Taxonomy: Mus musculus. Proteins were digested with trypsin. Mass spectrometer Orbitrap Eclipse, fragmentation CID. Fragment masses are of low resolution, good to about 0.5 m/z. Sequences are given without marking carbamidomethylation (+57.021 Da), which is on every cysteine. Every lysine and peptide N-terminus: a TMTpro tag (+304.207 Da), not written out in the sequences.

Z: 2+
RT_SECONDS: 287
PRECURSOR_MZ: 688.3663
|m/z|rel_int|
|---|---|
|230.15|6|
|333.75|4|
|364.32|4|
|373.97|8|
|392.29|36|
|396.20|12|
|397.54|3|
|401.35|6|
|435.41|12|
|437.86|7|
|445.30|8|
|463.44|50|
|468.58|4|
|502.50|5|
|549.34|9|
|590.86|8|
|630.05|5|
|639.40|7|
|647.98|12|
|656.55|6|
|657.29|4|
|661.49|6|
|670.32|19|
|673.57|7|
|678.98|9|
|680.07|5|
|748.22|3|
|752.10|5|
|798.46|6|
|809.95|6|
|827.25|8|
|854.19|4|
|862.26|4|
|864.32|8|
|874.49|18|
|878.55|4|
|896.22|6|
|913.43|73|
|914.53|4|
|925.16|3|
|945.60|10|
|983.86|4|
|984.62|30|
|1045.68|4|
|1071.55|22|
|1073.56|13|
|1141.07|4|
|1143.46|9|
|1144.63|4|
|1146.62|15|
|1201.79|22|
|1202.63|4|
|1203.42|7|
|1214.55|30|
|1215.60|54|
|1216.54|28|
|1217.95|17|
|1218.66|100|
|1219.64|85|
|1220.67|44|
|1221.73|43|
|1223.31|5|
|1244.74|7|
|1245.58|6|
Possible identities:
1) SAPEGQAQQR, 0.99
Intensity explained: 33%
Backbone bonds with an ion: 6 of 9
From protein: Y-box-binding protein 1 (Ybx1, P62960)
Residues: 174-183
Precursor neutral mass: 1374.718 Da
Residues whose order the peaks leave open: P3-Q6
Annotated peaks:
ion	m/z
y4+	502.50
y8+	913.43
y9+ +A	984.62
b1+ +S	392.29
b2+ +A	463.44
b6+	874.49
b7+ +A	945.60
b8+ +Q	1073.56
b9+ +Q	1201.79
y6-NH3+	670.32
y7-H2O+	798.46
b2-H2O+	445.30
a1+	364.32
a2+	435.41
a4+	661.49
a8+	1045.68
y8+ 13C	914.53
b9+ 13C	1202.63